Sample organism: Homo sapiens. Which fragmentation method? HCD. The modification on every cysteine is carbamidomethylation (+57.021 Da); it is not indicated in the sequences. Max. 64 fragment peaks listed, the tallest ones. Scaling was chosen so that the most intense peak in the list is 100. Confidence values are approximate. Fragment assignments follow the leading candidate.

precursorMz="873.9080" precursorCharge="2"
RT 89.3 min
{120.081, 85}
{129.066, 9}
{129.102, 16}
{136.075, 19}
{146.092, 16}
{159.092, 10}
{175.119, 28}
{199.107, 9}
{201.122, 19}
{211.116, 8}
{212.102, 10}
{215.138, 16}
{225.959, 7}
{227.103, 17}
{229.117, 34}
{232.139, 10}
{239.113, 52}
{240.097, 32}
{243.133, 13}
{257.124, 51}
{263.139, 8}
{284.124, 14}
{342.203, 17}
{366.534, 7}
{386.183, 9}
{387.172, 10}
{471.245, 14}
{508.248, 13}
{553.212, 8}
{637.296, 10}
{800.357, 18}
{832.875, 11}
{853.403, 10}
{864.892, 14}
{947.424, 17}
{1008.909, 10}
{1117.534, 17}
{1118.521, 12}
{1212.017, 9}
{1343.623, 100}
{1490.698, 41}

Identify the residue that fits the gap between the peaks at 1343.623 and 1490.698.
Observed difference: 147.075. Matching residue: phenylalanine (F). Residue mass: 147.068.

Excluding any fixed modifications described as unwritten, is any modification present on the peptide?
No modifications to list.

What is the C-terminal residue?
Arginine [R].

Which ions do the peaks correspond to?
175.12: y1 +R, 232.14: y2 +G, 508.25: y4 +FE, 637.30: y5 +E, 800.36: y6 +Y, 947.42: y7 +F, 1117.53: y9 +GL, 1343.62: y11 +PE, 1490.70: y12 +F, 257.12: b2 +QQ, 239.11: b2-H2O, 240.10: b2-NH3, 386.18: b3-H2O, 387.17: b3-NH3, 864.89: parent-H2O 2+, 199.11: internal PE-CO, 227.10: internal PE, 284.12: internal PEG, 120.08: Imm-F, 136.08: Imm-Y

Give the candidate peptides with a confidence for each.
QQFPEGLFYEFEGR (99%)

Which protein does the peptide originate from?
LIM and senescent cell antigen-like-containing domain protein 1 (LIMS1, P48059), residues 43 to 56.

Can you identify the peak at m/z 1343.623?
m/z 1343.623 is due to y11, that is, the last 11 residues (PEGLFYEFEGR), charge 1+.

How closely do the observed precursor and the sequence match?
Computed m/z 873.9097, giving -2.0 ppm error.

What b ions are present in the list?
b2.